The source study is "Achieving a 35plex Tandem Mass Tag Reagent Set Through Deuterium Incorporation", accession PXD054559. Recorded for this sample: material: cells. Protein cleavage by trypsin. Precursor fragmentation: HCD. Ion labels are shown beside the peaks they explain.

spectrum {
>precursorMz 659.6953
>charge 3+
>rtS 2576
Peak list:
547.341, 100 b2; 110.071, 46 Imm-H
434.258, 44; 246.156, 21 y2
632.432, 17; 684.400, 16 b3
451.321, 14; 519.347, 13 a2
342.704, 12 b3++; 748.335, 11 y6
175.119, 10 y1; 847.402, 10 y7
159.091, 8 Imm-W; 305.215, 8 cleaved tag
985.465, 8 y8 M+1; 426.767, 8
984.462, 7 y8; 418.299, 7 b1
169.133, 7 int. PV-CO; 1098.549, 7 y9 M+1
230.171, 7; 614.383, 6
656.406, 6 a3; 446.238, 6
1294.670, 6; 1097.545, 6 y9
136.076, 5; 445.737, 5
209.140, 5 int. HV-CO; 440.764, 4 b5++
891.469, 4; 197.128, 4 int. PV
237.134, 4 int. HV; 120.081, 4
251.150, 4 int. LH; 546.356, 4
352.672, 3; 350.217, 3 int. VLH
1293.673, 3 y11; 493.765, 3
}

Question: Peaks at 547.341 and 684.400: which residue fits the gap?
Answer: The gap comes to 137.059. The residue that fits is histidine (H), residue mass 137.059.

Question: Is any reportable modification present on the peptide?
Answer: Yes, list a TMTpro tag on the N-terminus.

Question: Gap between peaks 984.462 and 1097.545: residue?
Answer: The spacing comes out at 113.083. That corresponds to leucine or isoleucine (L/I), residue mass 113.084.

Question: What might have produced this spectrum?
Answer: (tmtpro)-LEHPVLHVSWNDAR (99%)

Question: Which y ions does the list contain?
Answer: y1, y2, y6, y7, y8, y9 and y11.

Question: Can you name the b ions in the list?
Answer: b1, b2, b3 and b5.

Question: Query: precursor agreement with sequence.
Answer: A theoretical m/z of 659.6924 puts the error at +4.4 ppm.

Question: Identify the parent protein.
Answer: Inactive C-alpha-formylglycine-generating enzyme 2 (SUMF2, Q8NBJ7), residues 140 to 153.